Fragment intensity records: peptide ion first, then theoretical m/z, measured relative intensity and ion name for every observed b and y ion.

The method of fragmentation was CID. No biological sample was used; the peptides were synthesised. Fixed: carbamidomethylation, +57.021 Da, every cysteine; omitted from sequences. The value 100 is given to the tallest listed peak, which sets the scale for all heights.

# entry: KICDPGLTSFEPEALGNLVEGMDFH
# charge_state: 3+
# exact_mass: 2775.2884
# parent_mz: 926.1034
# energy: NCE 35
     Mass INTENSITY Annotation
  259.126         1      b4++
  275.110         1      y4++
  303.145         5       y2+
  307.652         1      b5++
  336.163         1      b6++
  368.142         1      y6++
  392.705         1      b7++
  402.217         1       b3+
  417.676         1      y7++
  418.172        19       y3+
  443.229         1      b8++
  474.218         1      y8++
  486.745         1      b9++
  517.244         7       b4+
  531.240         1      y9++
  549.213         5       y4+
  559.750         1     y10++
  560.279         2     b10++
  606.234        45       y5+
  614.297         1       b5+
  616.292         3     y11++
  624.800         5     b11++
  651.811         1     y12++
  671.318         1       b6+
  673.326         1     b12++
  735.277        44       y6+
  764.859        31     y14++
  773.366        22     b14++
  784.402         7       b7+
  829.908        38     b15++
  834.345        41       y7+
  858.419        22     b16++
  885.450         7       b8+
  902.914         2     y16++
  915.441         2     b17++
  946.430         3     y17++
  947.429        10       y8+
  971.983        34     b18++
  972.482        60       b9+
  996.954         4     y18++
 1021.517        72     b19++
 1053.496         1     y19++
 1061.472        15       y9+
 1086.038       100     b20++
 1114.549        14     b21++
 1118.494        50      y10+
 1119.550        35      b10+
 1130.533        10     y21++
 1180.069        77     b22++
 1188.047         1     y22++
 1231.578        10      y11+
 1237.583        13     b23++
 1248.593        30      b11+
 1268.062         1     y23++
 1302.615         5      y12+
 1311.117         6     b24++
 1324.604         1     y24++
 1345.646         1      b12+
 1431.657         1      y13+
 1474.688         2      b13+
 1528.710         8      y14+
 1545.725         2      b14+
 1657.753         1      y15+
 1658.809         2      b15+
 1715.831         1      b16+
 1804.821         1      y16+
 1829.874         1      b17+
 1891.853         1      y17+
 1942.958         1      b18+
 1992.901         1      y18+
END

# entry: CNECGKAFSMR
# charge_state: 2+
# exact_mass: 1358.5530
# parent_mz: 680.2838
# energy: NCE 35
     Mass INTENSITY Annotation
  275.081        16       b2+
  306.152         8      y5++
  306.159         8       y2+
  370.200         4      y6++
  375.139         2      b6++
  393.191        31       y3+
  404.123        26       b3+
  478.726        19      y8++
  484.192         1      b8++
  540.260        49       y4+
  543.247        12      y9++
  564.154        14       b4+
  593.228         6     b10++
  600.268        24     y10++
  611.297       100       y5+
  621.176         9       b5+
  739.392        12       y6+
  749.271         9       b6+
  796.413        53       y7+
  820.308        10       b7+
  956.444        56       y8+
  967.376        16       b8+
 1054.408         3       b9+
 1085.487        27       y9+
 1185.449         8      b10+
 1199.530         2      y10+
END

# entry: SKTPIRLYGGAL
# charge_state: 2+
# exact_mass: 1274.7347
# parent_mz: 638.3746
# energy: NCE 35
     Mass INTENSITY Annotation
  203.139         1       y2+
  216.134        18       b2+
  260.160         1       y3+
  317.182        14       y4+
  342.214         1      b6++
  375.219         1      y7++
  398.756         1      b7++
  414.235         1       b4+
  480.245         7       y5+
  480.287         7      y9++
  508.798         4      b9++
  527.319         2       b5+
  530.811         6     y10++
  537.309         6     b10++
  572.827        53     b11++
  593.329         2       y6+
  594.859         2     y11++
  683.420         3       b6+
  749.430         5       y7+
  796.504         5       b7+
  862.515         2       y8+
  959.567       100       y9+
 1016.589         3       b9+
 1060.615        47      y10+
 1073.610         2      b10+
 1144.647         2      b11+
 1188.710         1      y11+
END

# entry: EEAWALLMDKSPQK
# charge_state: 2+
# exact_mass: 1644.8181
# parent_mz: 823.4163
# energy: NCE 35
     Mass INTENSITY Annotation
  259.092         5       b2+
  275.171         2       y2+
  330.130        12       b3+
  372.224        41       y3+
  417.213         1      y7++
  459.256        55       y4+
  473.755         2      y8++
  516.209         7       b4+
  530.297         3      y9++
  565.816         9     y10++
  587.246        84       b5+
  587.351        84       y5+
  594.292         1     b10++
  637.808         2     b11++
  658.855        32     y11++
  686.334         5     b12++
  694.374        57     y12++
  700.330        25       b6+
  702.378        46       y6+
  750.364         4     b13++
  758.895        10     y13++
  813.414        21       b7+
  833.419        56       y7+
  944.455        16       b8+
  946.503       100       y8+
 1059.482        87       b9+
 1059.587        87       y9+
 1130.624        61      y10+
 1187.577        12      b10+
 1274.609        27      b11+
 1316.703         9      y11+
 1371.661         1      b12+
 1387.740         4      y12+
 1499.720         9      b13+
 1516.783         1      y13+
END

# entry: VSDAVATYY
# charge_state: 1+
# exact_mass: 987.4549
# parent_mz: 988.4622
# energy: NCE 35
     Mass INTENSITY Annotation
  302.135         1       b3+
  345.145         3       y2+
  373.172         4       b4+
  446.192         1       y3+
  472.240         7       b5+
  517.229         4       y4+
  543.277        12       b6+
  616.298         4       y5+
  644.325        13       b7+
  687.335         1       y6+
  802.362         1       y7+
  807.388       100       b8+
  889.394         1       y8+
END

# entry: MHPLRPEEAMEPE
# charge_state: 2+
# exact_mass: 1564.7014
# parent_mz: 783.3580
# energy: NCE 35
     Mass INTENSITY Annotation
  245.113        19       y2+
  269.107        19       b2+
  366.159         1       b3+
  374.156         1       y3+
  431.224         1      b7++
  479.243         2       b4+
  495.745         1      b8++
  505.196         1       y4+
  531.263         1      b9++
  576.233         1       y5+
  596.784         4     b10++
  600.782         1     y10++
  635.345        13       b5+
  649.308         5     y11++
  661.305        33     b11++
  705.276         1       y6+
  709.831         7     b12++
  717.838         4     y12++
  732.397         1       b6+
  834.319         1       y7+
  861.440         4       b7+
  931.371        11       y8+
  990.483         6       b8+
 1061.520         6       b9+
 1087.472         4       y9+
 1192.560        19      b10+
 1200.557         2      y10+
 1297.609        88      y11+
 1321.603       100      b11+
 1418.656         1      b12+
 1434.668         1      y12+
END

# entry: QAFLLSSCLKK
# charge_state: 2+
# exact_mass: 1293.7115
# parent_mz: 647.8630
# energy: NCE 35
     Mass INTENSITY Annotation
  200.103         5       b2+
  275.208         4       y2+
  318.181         1      y5++
  347.171        24       b3+
  388.292         5       y3+
  418.239         3      y7++
  460.255        11       b4+
  474.781         5      y8++
  548.315        31      y9++
  548.323        31       y4+
  573.340        12       b5+
  574.810         7     b10++
  583.834        11     y10++
  635.354        26       y5+
  660.372         2       b6+
  722.387       100       y6+
  747.404         1       b7+
  835.471        70       y7+
  907.434         1       b8+
  948.555        36       y8+
 1020.518         8       b9+
 1095.623        33       y9+
 1148.613        18      b10+
 1166.660         5      y10+
END

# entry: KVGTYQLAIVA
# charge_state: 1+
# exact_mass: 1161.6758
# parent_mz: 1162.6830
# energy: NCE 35
     Mass INTENSITY Annotation
  373.245         1       y4+
  386.240         1       b4+
  486.329         1       y5+
  549.303         2       b5+
  614.387         1       y6+
  677.362         3       b6+
  777.451         1       y7+
  790.446        11       b7+
  861.483        21       b8+
  878.498         1       y8+
  935.520         1       y9+
  974.567        75       b9+
 1034.588         1      y10+
 1073.635       100      b10+
END

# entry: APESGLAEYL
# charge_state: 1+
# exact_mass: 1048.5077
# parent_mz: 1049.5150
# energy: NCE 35
     Mass INTENSITY Annotation
  295.165         1       y2+
  298.140         1       b3+
  385.172         1       b4+
  424.208         3       y3+
  442.193         3       b5+
  495.245         1       y4+
  555.277        25       b6+
  608.329        12       y5+
  626.314        23       b7+
  665.350         1       y6+
  752.383         8       y7+
  755.357        75       b8+
  881.425         3       y8+
  918.420       100       b9+
  978.478         5       y9+
END

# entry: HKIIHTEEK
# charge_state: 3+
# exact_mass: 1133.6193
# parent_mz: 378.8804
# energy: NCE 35
     Mass INTENSITY Annotation
  138.581         4      y2++
  147.113        30       y1+
  203.103         8      y3++
  266.161        12       b2+
  276.155        36       y2+
  315.198       100      b5++
  322.156         7      y5++
  365.722        29      b6++
  379.245        39       b3+
  405.198         5       y3+
  430.243        61      b7++
  494.764        48      b8++
  499.287        37      y8++
  506.246        45       y4+
  629.388         7       b5+
  643.305         4       y5+
END

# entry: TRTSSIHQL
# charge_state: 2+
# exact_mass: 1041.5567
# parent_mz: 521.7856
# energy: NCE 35
     Mass INTENSITY Annotation
  258.156         1       b2+
  260.160         6       y2+
  267.138         1      b5++
  299.171         1      y5++
  359.204         1       b3+
  392.209        24      b7++
  397.219         9       y3+
  446.236         1       b4+
  456.238       100      b8++
  471.262         1      y8++
  510.303         1       y4+
  533.268         2       b5+
  597.336         1       y5+
  646.352        24       b6+
  684.367         1       y6+
  783.411        42       b7+
  785.415         2       y7+
  911.469         1       b8+
  941.516         1       y8+
END

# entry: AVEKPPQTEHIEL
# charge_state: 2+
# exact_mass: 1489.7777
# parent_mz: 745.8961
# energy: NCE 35
     Mass INTENSITY Annotation
  261.145         1       y2+
  300.155         4       b3+
  371.193         1      y6++
  374.229         2       y3+
  375.711         1      b7++
  426.235         1      b8++
  428.250         3       b4+
  435.222         1      y7++
  511.287         7       y4+
  525.303         3       b5+
  532.275         3      y9++
  559.285        39     b10++
  596.322         9     y10++
  615.828        48     b11++
  622.356         1       b6+
  640.330         4       y5+
  660.843         8     y11++
  680.349        62     b12++
  710.378         2     y12++
  750.414         1       b7+
  851.462         3       b8+
  869.436         1       y7+
  966.489         3       y8+
  980.505        11       b9+
 1063.542       100       y9+
 1117.564         7      b10+
 1191.637         2      y10+
 1230.648         3      b11+
 1320.679         3      y11+
END